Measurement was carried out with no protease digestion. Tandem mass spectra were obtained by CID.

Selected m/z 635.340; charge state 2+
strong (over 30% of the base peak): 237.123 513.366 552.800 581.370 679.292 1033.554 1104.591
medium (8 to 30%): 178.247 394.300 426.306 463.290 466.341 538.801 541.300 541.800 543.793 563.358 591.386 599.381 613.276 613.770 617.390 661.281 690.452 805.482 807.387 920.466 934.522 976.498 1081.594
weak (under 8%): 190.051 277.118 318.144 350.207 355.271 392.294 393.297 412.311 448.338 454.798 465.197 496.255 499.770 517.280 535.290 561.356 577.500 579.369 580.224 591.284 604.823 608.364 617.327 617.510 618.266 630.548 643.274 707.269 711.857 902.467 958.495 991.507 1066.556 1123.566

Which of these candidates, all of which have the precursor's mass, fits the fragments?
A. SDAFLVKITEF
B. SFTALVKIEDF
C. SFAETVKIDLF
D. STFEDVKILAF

(D)
Totals of matched b and y ions: 2 for A, 3 for B, 4 for C and 18 for D.

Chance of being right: 0.99
Peaks accounted for: 237.123 -> y2 | 350.207 -> y3 | 463.290 -> y4 | 591.386 -> y5 | 690.452 -> y6 | 805.482 -> y7 | 934.522 -> y8 | 1081.594 -> y9 | 541.300 -> y9^2+ | 465.197 -> b4 | 580.224 -> b5 | 679.292 -> b6 | 807.387 -> b7 | 920.466 -> b8 | 1033.554 -> b9 | 517.280 -> b9^2+ | 1104.591 -> b10 | 552.800 -> b10^2+ | 318.144 -> b3-H2O | 661.281 -> b6-H2O | 902.467 -> b8-H2O | 543.793 -> b10-H2O^2+ | 277.118 -> int FE | 355.271 -> int KIL | 426.306 -> int KILA | 541.800 -> y9^2+ iso1